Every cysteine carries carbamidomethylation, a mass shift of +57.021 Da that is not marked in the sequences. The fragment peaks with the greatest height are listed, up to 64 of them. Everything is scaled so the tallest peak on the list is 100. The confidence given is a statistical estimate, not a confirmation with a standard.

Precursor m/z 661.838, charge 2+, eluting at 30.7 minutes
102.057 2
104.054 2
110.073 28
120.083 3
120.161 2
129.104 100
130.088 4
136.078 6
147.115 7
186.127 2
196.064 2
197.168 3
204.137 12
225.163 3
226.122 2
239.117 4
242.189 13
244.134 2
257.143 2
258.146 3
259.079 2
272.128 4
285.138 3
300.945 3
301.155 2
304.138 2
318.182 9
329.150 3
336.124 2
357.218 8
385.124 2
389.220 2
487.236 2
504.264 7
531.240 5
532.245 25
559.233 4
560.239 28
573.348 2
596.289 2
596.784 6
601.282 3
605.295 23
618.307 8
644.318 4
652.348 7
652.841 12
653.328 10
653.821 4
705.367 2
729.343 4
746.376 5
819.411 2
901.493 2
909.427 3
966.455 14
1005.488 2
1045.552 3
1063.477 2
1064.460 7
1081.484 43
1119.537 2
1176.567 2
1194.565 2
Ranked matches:
1) LKDGYQNWNGK (99%)
Mods: none
Calculated mass: 1321.6415 Da
Share of listed intensity explained: 69%
Backbone bonds with an ion: 9 of 10
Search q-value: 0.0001
Order taken from the database: Y5-Q6
Identified fragments:
* 147.115 = y1
* 204.137 = y2
* 318.182 = y3
* 504.264 = y4
* 618.307 = y5
* 909.427 = y7
* 966.455 = y8
* 1081.484 = y9
* 605.295 = y10^2
* 242.189 = b2
* 357.218 = b3
* 705.367 = b6
* 819.411 = b7
* 1005.488 = b8
* 1119.537 = b9
* 1176.567 = b10
* 129.104 = y1-H2O
* 130.088 = y1-NH3
* 186.127 = y2-H2O
* 301.155 = y3-NH3
* 487.236 = y4-NH3
* 601.282 = y5-NH3
* 729.343 = y6-NH3
* 1063.477 = y9-H2O
* 1064.460 = y9-NH3
* 532.245 = y9-H2O^2
* 596.289 = y10-H2O^2
* 596.784 = y10-NH3^2
* 225.163 = b2-NH3
* 653.328 = p-NH3^2
* 244.134 = internal KD
* 336.124 = internal DGY
* 136.078 = Y immonium

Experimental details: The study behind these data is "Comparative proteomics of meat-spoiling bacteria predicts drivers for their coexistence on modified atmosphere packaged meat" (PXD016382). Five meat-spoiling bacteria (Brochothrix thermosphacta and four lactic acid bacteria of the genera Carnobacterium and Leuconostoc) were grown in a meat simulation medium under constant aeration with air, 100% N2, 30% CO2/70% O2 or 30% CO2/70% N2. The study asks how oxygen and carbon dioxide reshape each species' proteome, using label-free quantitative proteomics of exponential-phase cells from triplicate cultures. Conditions of this sample: material: bacterial cells; medium: meat simulation medium; time: exponential growth phase. Digestion of the proteins employed trypsin. MS2 spectra: HCD, acquired on Q Exactive HF-X.